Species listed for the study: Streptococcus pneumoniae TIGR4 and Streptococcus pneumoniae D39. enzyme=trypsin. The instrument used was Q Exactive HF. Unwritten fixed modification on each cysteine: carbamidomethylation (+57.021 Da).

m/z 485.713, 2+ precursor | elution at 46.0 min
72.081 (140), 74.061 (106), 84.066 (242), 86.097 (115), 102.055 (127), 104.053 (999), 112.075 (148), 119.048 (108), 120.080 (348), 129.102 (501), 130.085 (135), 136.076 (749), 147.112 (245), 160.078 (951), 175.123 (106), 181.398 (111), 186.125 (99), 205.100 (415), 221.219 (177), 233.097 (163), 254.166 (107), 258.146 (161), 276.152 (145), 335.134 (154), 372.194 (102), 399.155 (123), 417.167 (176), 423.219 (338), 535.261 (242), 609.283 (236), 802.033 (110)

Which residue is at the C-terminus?
Residue: lysine (K).

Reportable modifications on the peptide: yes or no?
Nope.

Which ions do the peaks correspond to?
- y1 +K, 147.112
- y2 +E, 276.152
- y3 +F, 423.219
- y5 +AD, 609.283
- b2 +MT, 233.097
- y1-H2O, 129.102
- y1-NH3, 130.085
- y2-H2O, 258.146
- a2, 205.100
- T immonium, 74.061
- E immonium, 102.055
- M immonium, 104.053
- F immonium, 120.080

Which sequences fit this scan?
MTEADFEK, probability 0.99